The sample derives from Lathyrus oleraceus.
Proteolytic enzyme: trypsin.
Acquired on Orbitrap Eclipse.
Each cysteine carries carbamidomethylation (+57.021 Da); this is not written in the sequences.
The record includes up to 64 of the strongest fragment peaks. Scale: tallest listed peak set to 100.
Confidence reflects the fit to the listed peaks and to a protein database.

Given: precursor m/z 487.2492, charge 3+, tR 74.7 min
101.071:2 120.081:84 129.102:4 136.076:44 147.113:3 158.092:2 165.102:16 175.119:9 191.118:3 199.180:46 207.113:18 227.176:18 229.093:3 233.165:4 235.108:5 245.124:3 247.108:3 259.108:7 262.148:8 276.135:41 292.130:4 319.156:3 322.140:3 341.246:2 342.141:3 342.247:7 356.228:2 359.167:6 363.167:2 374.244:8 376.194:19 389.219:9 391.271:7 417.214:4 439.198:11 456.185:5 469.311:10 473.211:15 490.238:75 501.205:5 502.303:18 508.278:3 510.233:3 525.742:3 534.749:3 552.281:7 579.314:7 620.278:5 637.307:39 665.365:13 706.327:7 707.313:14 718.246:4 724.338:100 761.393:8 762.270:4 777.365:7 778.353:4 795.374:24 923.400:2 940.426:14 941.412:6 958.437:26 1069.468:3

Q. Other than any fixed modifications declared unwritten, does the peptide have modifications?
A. Negative.

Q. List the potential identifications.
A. LIFQYASFNNSR
Estimated probability: 99%

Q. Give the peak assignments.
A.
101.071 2 imm. Q
120.081 84 imm. F
129.102 4 ?
136.076 44 imm. Y
147.113 3 ?
158.092 2 y1-NH3
165.102 16 ?
175.119 9 y1
191.118 3 ?
199.180 46 a2
207.113 18 int YA-CO
227.176 18 b2
229.093 3 int NN
233.165 4 ?
235.108 5 int YA
245.124 3 y2-NH3
247.108 3 ?
259.108 7 ?
262.148 8 y2
276.135 41 int FQ
292.130 4 int QY
319.156 3 y5^2+
322.140 3 int YAS
341.246 2 ?
342.141 3 ?
342.247 7 ?
356.228 2 ?
359.167 6 y3-NH3
363.167 2 int QYA
374.244 8 b3
376.194 19 y3
389.219 9 int IFQ
391.271 7 ?
417.214 4 ?
439.198 11 int FQY
456.185 5 ?
469.311 10 ?
473.211 15 y4-NH3
490.238 75 y4
501.205 5 ?
502.303 18 b4
508.278 3 ?
510.233 3 int FQYA
525.742 3 ?
534.749 3 y9-H2O^2+
552.281 7 int IFQY
579.314 7 ?
620.278 5 y5-NH3
637.307 39 y5
665.365 13 b5
706.327 7 y6-H2O
707.313 14 y6-NH3
718.246 4 ?
724.338 100 y6
761.393 8 ?
762.270 4 ?
777.365 7 y7-H2O
778.353 4 y7-NH3
795.374 24 y7
923.400 2 ?
940.426 14 y8-H2O
941.412 6 y8-NH3
958.437 26 y8
1069.468 3 y9-NH3

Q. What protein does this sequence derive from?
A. Photosystem II protein D1 (psbA, P06585, Pisum sativum), residues 258 to 269 (not unique: other genes encoding it, 3).

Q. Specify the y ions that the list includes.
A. y1, y2, y3, y4, y5, y6, y7 and y8.

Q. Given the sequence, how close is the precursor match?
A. The mass error is +0.1 ppm, as the calculated m/z is 487.2491.

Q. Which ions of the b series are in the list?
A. b2, b3, b4 and b5.